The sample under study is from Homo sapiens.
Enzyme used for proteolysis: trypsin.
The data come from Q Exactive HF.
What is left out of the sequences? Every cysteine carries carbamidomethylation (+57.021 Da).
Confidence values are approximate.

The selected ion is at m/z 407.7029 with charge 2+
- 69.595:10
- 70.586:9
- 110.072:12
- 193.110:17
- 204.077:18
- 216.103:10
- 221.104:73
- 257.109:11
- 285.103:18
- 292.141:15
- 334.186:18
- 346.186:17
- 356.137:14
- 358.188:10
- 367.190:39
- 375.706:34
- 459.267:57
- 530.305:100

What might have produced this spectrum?
M[Oxidation]HAINGR
Conf.: secure

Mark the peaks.
mz,ion
110.072,H immonium
221.104,b2-CH4SO
257.109,a2
285.103,b2
292.141,b5++
334.186,y6++
346.186,y3
356.137,b3
375.706,precursor-CH4SO++
459.267,y4
530.305,y5